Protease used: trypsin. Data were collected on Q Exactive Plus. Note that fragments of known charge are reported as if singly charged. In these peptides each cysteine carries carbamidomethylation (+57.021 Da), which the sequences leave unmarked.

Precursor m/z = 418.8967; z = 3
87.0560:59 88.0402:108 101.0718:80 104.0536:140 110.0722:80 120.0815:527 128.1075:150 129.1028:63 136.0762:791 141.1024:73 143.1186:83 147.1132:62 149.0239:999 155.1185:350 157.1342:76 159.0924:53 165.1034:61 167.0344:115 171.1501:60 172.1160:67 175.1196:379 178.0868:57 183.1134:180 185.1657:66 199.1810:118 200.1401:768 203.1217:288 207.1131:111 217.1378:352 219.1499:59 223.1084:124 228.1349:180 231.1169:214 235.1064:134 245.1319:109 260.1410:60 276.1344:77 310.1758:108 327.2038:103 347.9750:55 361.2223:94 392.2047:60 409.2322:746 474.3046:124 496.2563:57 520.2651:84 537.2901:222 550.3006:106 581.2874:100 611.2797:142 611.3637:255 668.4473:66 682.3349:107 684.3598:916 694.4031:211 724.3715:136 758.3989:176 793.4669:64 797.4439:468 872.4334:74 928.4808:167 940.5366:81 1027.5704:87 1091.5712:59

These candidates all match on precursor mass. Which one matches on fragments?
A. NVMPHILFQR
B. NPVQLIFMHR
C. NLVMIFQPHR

C, which is NLVMIFQPHR.

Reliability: almost certain
Ions assigned: 684.3598 [y5], 200.1401 [a2], 409.2322 [y3], 120.0815 [imm. F], 797.4439 [y6], 175.1196 [y1], 217.1378 [internal MI-CO], 203.1217 [internal VM-CO], 537.2901 [y4], 231.1169 [internal VM], 228.1349 [b2], 928.4808 [y7], 104.0536 [imm. M], 245.1319 [internal MI], 310.1758 [b3-NH3], 327.2038 [b3], 520.2651 [y4-NH3], 110.0722 [imm. H], 101.0718 [imm. Q], 276.1344 [internal FQ], 392.2047 [y3-NH3], 87.0560 [a1]